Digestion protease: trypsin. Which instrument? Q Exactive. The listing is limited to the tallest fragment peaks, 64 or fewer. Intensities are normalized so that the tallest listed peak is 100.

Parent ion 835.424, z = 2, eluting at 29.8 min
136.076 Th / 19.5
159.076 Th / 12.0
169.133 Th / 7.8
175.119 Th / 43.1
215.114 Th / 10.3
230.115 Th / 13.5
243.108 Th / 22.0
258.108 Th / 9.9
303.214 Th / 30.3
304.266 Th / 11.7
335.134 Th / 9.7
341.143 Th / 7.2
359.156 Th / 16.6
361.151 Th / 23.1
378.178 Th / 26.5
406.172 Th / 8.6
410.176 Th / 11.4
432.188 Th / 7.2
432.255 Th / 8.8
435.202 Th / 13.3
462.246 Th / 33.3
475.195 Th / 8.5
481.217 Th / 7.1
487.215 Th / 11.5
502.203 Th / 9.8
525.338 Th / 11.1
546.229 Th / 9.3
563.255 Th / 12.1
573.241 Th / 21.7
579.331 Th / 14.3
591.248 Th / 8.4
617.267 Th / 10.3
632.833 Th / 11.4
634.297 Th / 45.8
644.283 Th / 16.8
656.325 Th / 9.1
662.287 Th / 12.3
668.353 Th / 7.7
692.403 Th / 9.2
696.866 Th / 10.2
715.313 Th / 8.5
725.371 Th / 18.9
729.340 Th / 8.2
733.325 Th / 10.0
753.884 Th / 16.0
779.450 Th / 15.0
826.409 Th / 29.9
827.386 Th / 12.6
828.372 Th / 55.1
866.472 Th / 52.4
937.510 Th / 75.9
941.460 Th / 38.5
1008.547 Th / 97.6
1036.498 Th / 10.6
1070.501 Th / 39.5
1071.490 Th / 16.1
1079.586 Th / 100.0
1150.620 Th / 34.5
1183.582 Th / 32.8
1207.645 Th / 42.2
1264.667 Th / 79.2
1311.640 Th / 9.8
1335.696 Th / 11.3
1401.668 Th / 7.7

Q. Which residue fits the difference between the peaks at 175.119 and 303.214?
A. The spacing comes out at 128.095. That corresponds to lysine (K), residue mass 128.095.

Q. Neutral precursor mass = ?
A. First m/z − 1.00728, then × 2: 1668.833 Da.

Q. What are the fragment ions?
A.
m/z 175.119: y1
m/z 303.214: y2
m/z 432.255: y3
m/z 579.331: y4
m/z 692.403: y5
m/z 779.450: y6
m/z 866.472: y7
m/z 937.510: y8
m/z 1008.547: y9
m/z 1079.586: y10
m/z 1150.620: y11
m/z 1207.645: y12
m/z 1264.667: y13
m/z 632.833: y13^2
m/z 1335.696: y14
m/z 668.353: y14^2
m/z 696.866: y15^2
m/z 725.371: y16^2
m/z 753.884: y17^2
m/z 335.134: b4
m/z 406.172: b5
m/z 591.248: b8
m/z 662.287: b9
m/z 733.325: b10
m/z 502.203: b7-18
m/z 573.241: b8-18
m/z 644.283: b9-18
m/z 715.313: b10-18
m/z 378.178: a5
m/z 563.255: a8
m/z 634.297: a9
m/z 826.409: prec-18^2
m/z 159.076: internal AS
m/z 230.115: internal AAS
m/z 243.108: internal GGGA
m/z 136.076: Imm-Y

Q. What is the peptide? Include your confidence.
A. {"YGGGAGGAAAASSLFEKR": "99%"}

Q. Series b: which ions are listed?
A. b4, b5, b8, b9 and b10.

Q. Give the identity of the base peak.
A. The ion observed at m/z 1079.586 is y10. It represents the last 10 residues (AAASSLFEKR), charge 1+.